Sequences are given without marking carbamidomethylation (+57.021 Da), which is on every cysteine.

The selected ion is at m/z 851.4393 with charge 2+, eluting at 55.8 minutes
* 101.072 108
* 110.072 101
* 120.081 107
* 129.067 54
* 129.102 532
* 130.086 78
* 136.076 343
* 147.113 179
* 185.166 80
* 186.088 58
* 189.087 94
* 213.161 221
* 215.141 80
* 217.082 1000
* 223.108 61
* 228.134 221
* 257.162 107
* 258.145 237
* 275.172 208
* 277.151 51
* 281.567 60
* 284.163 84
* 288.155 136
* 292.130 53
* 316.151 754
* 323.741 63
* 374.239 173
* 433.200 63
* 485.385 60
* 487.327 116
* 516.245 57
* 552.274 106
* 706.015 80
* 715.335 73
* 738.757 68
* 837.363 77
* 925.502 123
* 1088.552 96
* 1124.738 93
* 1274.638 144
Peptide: TDVLGQYSYSTLVQK
Chance of being right: 0.99
Precursor mass error: +1.1 ppm
Share of listed intensity explained: 77%
Cleavages seen: 7 of 14
Measured neutral mass: 1700.864 Da
Order taken from the database: T1-D2, L4-Y7, S8-T11
Fragment assignments:
- y1, 147.113
- y2, 275.172
- y3, 374.239
- y4, 487.327
- y8, 925.502
- b2, 217.082
- b3, 316.151
- y1-H2O, 129.102
- y1-NH3, 130.086
- y2-H2O, 257.162
- y2-NH3, 258.145
- a2, 189.087
- a3, 288.155
- VL-CO internal, 185.166
- GQ internal, 186.088
- VL internal, 213.161
- TL internal, 215.141
- VQ internal, 228.134
- QY internal, 292.130
- immonium Q, 101.072
- immonium Y, 136.076

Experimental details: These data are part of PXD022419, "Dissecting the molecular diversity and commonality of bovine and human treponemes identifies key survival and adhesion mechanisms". The sample: material: cell pellet. The protein sample was treated with trypsin for digestion. The mass spectrometer was Q Exactive.